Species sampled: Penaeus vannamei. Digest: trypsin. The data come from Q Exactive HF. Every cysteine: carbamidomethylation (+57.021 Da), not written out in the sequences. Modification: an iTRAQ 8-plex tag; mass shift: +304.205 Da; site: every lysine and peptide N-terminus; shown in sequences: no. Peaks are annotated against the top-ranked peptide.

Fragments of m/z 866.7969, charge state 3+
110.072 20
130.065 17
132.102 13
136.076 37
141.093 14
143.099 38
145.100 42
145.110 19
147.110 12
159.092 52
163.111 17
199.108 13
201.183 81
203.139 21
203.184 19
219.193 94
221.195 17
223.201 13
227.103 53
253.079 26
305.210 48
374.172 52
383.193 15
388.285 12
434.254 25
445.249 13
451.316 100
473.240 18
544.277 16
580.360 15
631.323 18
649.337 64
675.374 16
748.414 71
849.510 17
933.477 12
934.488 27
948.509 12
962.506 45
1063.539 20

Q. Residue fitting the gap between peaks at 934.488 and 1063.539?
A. Gap 129.051: glutamate (E), residue mass 129.043.

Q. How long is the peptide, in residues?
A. Number of residues: 17.

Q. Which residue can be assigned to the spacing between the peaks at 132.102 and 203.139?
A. Here the gap is 71.037, a match for alanine (A) with its residue mass of 71.037.

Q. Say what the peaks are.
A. y1 +L = 132.102, y2 +A = 203.139, y6 = 675.374, b1 +E = 434.254, b3 +TN = 649.337, b4 +V = 748.414, b5 +W = 934.488, b6 +E = 1063.539, b11^2 = 962.506, internal-PEF = 374.172, internal-PEFV = 473.240, internal-PEFVA = 544.277, immonium W = 159.092, intact tag = 305.210

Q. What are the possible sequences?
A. ETNVWEGEQNKPEFVAL
Conf.: 0.99

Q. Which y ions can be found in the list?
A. y1, y2 and y6.

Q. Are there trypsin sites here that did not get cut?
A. It has none.